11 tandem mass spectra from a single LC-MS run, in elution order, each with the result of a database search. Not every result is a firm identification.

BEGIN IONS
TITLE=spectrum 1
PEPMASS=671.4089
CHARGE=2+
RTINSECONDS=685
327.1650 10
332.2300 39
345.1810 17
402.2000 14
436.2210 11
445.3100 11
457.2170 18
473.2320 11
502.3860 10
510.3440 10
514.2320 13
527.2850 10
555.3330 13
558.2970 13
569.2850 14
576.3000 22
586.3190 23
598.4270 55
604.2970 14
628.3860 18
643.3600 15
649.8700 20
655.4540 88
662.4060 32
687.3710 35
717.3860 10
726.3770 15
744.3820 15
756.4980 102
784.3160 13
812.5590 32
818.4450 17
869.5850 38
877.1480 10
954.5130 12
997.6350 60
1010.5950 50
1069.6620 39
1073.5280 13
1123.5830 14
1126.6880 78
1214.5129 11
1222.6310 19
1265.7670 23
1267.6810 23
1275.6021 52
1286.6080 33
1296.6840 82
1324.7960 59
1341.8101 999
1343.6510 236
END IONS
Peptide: SKEQLTPLIK[Carbamidomethyl]K
Probability: 70%
Alternative assignments: SKEQLTPLIKK[Carbamidomethyl] - 5%; another sequence or form - 25%
The fragments leave the site open.
Annotation, assuming the first:
- 332.2300: y2
- 445.3100: y3
- 655.4540: y5
- 756.4980: y6
- 869.5850: y7
- 997.6350: y8
- 1126.6880: y9
- 345.1810: b3
- 473.2320: b4
- 586.3190: b5
- 687.3710: b6
- 1010.5950: b9
- 555.3330: y9-NH3^2
- 327.1650: b3-H2O
- 569.2850: b5-NH3
- 662.4060: parent-H2O^2
- 1341.8101: parent

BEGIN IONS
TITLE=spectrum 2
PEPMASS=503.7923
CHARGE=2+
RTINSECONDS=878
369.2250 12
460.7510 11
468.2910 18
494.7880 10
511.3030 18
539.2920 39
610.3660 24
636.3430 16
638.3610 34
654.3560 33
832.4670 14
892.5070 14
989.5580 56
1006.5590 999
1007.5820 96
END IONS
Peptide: PVRGEVPPR
Probability: 90%
Annotation:
- 369.2250: y3
- 468.2910: y4
- 654.3560: y6
- 539.2920: b5
- 638.3610: b6
- 832.4670: b8
- 636.3430: y6-H2O
- 892.5070: y8-NH3
- 610.3660: a6
- 494.7880: parent-H2O^2

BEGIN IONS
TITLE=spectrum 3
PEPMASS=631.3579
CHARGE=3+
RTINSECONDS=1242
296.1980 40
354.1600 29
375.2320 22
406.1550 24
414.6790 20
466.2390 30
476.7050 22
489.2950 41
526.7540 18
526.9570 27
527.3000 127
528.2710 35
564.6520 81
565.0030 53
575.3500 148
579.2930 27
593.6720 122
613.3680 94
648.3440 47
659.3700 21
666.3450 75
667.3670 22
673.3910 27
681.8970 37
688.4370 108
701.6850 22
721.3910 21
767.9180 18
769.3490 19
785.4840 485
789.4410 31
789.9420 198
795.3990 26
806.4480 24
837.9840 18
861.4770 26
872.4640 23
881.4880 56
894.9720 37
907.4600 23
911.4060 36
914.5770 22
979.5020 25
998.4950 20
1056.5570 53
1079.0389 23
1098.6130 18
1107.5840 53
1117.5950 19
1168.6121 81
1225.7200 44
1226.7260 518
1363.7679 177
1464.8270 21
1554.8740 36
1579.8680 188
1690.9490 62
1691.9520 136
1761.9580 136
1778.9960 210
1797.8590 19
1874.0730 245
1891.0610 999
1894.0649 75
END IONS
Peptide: LSIN[Deamidated]THPSQKPLSITVR
Probability: 75%
Alternative assignments: LSINTHPSQ[Deamidated]KPLSITVR - 20%
The fragments leave the site open.
Annotation, assuming the first:
- 375.2320: y3
- 575.3500: y5
- 688.4370: y6
- 785.4840: y7
- 1225.7200: y11
- 613.3680: y11^2
- 681.8970: y12^2
- 789.9420: y14^2
- 526.9570: y14^3
- 1691.9520: y15
- 564.6520: y15^3
- 1778.9960: y16
- 979.5020: b9
- 1107.5840: b10
- 659.3700: b12^2
- 673.3910: y12-NH3^2
- 1761.9580: y16-NH3
- 881.4880: y16-NH3^2
- 296.1980: b3-H2O

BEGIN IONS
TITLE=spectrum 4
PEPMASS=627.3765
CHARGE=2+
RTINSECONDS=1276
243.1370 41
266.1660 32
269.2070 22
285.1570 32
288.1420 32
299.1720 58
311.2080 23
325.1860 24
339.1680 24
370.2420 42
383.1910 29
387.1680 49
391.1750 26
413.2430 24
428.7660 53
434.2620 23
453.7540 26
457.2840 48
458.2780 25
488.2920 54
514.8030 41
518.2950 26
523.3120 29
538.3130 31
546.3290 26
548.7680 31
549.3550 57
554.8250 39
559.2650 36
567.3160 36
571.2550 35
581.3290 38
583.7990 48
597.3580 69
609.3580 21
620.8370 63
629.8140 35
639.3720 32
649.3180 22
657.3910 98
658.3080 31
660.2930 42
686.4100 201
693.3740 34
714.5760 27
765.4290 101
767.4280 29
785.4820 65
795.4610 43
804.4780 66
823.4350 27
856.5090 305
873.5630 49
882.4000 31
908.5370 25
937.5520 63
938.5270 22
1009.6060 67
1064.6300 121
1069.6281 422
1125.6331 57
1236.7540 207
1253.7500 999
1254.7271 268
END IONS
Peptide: AINVAVHVFRK
Probability: 99%
Annotation:
- 549.3550: y4
- 686.4100: y5
- 785.4820: y6
- 856.5090: y7
- 428.7660: y7^2
- 1069.6281: y9
- 299.1720: b3
- 804.4780: b8
- 1253.7500: parent
- 285.1570: internal NVA

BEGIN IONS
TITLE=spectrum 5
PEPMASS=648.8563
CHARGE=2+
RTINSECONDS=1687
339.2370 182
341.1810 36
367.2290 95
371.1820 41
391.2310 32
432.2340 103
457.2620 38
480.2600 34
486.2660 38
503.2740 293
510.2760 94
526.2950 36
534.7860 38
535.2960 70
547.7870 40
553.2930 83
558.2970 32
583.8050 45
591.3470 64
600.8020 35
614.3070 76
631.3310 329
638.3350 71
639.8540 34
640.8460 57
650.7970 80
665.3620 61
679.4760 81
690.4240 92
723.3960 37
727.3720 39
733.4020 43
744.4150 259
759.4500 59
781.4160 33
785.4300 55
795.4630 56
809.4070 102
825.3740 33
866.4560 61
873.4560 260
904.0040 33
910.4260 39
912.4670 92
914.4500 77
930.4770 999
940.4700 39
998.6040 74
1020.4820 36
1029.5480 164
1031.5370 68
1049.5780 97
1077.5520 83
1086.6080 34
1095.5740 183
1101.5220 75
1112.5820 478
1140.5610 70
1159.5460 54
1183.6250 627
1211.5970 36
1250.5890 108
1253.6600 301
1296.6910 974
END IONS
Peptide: LAT[Dehydrated]VGELQAAWR
Probability: 90%
Annotation:
- 432.2340: y3
- 503.2740: y4
- 631.3310: y5
- 744.4150: y6
- 873.4560: y7
- 930.4770: y8
- 1029.5480: y9
- 1112.5820: y10
- 1183.6250: y11
- 367.2290: b4
- 553.2930: b6
- 614.3070: y5-NH3
- 912.4670: y8-H2O
- 547.7870: y10-H2O^2
- 583.8050: y11-NH3^2
- 339.2370: a4
- 639.8540: parent-H2O^2

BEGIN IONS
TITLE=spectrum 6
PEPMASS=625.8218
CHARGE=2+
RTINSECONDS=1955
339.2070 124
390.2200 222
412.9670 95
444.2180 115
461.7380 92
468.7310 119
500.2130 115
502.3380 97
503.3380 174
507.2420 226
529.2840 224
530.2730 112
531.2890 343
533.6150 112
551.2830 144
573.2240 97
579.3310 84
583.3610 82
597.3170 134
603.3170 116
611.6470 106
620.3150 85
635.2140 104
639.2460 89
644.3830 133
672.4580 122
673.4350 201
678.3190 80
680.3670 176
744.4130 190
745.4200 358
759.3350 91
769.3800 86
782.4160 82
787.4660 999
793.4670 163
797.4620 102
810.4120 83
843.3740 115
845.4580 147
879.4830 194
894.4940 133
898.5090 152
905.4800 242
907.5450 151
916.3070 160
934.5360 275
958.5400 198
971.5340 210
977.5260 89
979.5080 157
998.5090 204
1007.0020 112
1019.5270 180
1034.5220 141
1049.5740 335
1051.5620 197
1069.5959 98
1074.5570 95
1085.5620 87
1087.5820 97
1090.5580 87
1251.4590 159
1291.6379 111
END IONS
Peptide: YEITTIHNLF
Probability: 90%
Annotation:
- 530.2730: y4
- 744.4130: y6
- 845.4580: y7
- 958.5400: y8
- 1087.5820: y9
- 507.2420: b4
- 1085.5620: b9

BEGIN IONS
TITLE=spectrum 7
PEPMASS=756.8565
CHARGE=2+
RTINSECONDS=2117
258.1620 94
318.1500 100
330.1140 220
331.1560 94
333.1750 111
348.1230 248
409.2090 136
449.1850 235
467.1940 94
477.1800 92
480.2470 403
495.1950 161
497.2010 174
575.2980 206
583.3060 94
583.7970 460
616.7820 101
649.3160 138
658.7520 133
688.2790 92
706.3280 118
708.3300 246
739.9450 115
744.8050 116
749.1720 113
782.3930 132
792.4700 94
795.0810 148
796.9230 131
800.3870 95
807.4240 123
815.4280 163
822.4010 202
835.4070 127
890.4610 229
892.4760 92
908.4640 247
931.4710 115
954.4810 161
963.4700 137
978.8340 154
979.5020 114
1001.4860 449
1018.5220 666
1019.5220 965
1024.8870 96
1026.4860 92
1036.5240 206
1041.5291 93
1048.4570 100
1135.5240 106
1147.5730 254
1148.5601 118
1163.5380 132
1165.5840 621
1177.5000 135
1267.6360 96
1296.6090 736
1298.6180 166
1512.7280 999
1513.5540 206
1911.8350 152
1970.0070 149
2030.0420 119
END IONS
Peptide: TDMFQT[Dehydrated]VDLFEGK
Probability: 90%
Annotation:
- 333.1750: y3
- 480.2470: y4
- 807.4240: y7
- 890.4610: y8
- 1018.5220: y9
- 1165.5840: y10
- 583.3060: y10^2
- 1296.6090: y11
- 706.3280: y12^2
- 348.1230: b3
- 495.1950: b4
- 1001.4860: y9-NH3
- 1147.5730: y10-H2O
- 1148.5601: y10-NH3
- 330.1140: b3-H2O
- 477.1800: b4-H2O
- 688.2790: b6-H2O
- 467.1940: a4

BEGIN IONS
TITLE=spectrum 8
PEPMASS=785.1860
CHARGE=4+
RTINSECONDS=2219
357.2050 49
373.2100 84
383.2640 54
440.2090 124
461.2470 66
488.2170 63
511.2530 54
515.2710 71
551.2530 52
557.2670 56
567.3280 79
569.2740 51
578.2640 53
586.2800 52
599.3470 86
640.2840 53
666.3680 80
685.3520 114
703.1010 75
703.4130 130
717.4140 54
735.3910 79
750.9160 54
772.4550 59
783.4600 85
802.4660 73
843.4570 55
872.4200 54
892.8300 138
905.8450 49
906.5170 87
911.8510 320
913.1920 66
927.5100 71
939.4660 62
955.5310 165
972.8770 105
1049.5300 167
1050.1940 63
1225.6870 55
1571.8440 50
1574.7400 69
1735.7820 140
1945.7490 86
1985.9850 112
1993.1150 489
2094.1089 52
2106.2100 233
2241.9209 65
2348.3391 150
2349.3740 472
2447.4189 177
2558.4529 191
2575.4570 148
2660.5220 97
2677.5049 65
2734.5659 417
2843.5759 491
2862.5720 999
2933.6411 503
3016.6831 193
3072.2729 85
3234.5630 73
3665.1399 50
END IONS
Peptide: unassigned

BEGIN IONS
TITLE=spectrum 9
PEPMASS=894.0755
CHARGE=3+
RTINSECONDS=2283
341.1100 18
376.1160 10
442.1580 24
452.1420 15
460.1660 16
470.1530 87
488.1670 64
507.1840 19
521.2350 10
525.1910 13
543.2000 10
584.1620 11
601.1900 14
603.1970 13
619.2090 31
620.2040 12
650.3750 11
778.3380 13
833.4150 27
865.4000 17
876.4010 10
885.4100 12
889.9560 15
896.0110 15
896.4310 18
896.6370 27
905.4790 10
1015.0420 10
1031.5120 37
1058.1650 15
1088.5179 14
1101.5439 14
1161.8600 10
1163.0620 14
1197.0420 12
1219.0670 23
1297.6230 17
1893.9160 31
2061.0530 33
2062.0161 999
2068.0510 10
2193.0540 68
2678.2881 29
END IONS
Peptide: ENDEMPADLPSLAADFVESKDVC[Carbamidomethyl]K
Probability: 90%
Annotation:
- 521.2350: y4
- 865.4000: y7
- 1297.6230: y11
- 833.4150: y15^2
- 889.9560: y16^2
- 1893.9160: y17
- 2062.0161: y19
- 1031.5120: y19^2
- 2193.0540: y20
- 1219.0670: y22^2
- 488.1670: b4
- 619.2090: b5
- 1088.5179: y20-NH3^2
- 341.1100: b3-H2O
- 470.1530: b4-H2O
- 601.1900: b5-H2O
- 460.1660: a4
- 376.1160: internal DEM

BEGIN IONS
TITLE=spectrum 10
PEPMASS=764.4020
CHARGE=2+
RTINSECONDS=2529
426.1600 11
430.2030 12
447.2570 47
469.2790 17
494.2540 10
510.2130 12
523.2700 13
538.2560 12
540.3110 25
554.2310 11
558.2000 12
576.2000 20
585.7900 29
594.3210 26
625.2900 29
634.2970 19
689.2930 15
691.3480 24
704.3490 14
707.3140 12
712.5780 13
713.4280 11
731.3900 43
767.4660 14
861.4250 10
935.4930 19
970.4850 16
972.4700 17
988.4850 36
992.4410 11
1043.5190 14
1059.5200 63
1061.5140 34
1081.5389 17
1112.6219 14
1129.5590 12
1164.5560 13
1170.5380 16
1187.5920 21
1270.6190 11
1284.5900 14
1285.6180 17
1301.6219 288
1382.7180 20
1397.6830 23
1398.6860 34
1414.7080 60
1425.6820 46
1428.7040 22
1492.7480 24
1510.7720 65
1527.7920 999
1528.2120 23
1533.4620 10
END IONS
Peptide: LLNQAQEHFGKDK
Probability: 99%
Annotation:
- 447.2570: y4
- 594.3210: y5
- 731.3900: y6
- 988.4850: y8
- 1059.5200: y9
- 1187.5920: y10
- 1301.6219: y11
- 1414.7080: y12
- 469.2790: b4
- 540.3110: b5
- 1081.5389: b9
- 691.3480: b12^2
- 970.4850: y8-H2O
- 1170.5380: y10-NH3
- 585.7900: y10-NH3^2
- 1284.5900: y11-NH3
- 1397.6830: y12-NH3
- 1527.7920: parent
- 1398.6860: y12-NH3 isotope

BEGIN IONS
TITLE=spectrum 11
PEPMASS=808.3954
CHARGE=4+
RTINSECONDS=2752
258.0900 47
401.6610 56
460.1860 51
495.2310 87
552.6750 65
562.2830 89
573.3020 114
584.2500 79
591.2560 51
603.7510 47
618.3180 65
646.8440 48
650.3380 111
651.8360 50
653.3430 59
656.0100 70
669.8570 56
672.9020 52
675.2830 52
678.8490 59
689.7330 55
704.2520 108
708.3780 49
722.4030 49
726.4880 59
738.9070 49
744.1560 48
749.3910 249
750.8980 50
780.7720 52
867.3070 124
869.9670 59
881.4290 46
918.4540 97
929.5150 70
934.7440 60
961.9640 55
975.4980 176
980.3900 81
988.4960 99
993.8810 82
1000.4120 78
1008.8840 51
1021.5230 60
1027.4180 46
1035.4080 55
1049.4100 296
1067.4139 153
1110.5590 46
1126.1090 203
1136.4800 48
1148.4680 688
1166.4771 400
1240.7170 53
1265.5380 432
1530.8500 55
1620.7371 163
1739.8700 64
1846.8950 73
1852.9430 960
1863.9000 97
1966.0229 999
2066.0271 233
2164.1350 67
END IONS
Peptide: MPC[Carbamidomethyl]AEDYLSVVLNQLC[Carbamidomethyl]VLHEK[Carbamidomethyl]TPVSDR
Probability: 20%
Alternative assignments: MPC[Carbamidomethyl]AEDYLSVVLNQLC[Carbamidomethyl]VLHE[Carbamidomethyl]KTPVSDR - 15%; another sequence or form - 65%
The fragments leave the site open.
Annotation, assuming the first:
- 573.3020: y5
- 988.4960: y8
- 749.3910: y12^2
- 1852.9430: y15
- 618.3180: y15^3
- 1966.0229: y16
- 656.0100: y16^3
- 2164.1350: y18
- 1126.1090: y19^2
- 867.3070: b7
- 980.3900: b8
- 1067.4139: b9
- 1166.4771: b10
- 1265.5380: b11
- 1620.7371: b14
- 918.4540: y15-NH3^2
- 1049.4100: b9-H2O
- 1148.4680: b10-H2O
- 258.0900: internal PC[Carbamidomethyl]

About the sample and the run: The biological source of the sample is Homo sapiens. The sample was digested using trypsin. The instrument was maXis.